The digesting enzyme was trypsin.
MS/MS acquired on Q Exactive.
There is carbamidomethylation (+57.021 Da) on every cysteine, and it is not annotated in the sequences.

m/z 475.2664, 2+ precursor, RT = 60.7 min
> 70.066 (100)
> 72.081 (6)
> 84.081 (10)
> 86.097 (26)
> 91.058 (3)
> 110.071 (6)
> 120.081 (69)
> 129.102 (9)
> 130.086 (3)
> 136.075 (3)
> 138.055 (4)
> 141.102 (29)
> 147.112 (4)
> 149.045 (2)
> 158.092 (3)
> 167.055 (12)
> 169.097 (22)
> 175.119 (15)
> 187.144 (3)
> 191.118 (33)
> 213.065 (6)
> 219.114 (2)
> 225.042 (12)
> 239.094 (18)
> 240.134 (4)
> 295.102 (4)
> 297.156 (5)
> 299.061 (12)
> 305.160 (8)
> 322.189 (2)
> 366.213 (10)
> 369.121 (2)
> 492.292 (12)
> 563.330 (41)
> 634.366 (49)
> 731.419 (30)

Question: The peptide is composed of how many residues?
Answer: It has 9 residues.

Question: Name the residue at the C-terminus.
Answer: R = arginine.

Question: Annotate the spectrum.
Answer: [(175.119, "y1"), (322.189, "y2"), (492.292, "y4"), (563.330, "y5"), (634.366, "y6"), (731.419, "y7"), (366.213, "y7++"), (219.114, "b2"), (158.092, "y1-NH3"), (305.160, "y2-NH3"), (191.118, "a2"), (141.102, "int. PA-CO"), (169.097, "int. PA"), (240.134, "int. PAA"), (297.156, "int. PAAG"), (70.066, "P immonium"), (86.097, "L/I immonium"), (120.081, "F immonium")]

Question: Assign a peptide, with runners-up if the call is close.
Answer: AFPAAGIFR
Match confidence: 99%

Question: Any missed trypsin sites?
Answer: No, none.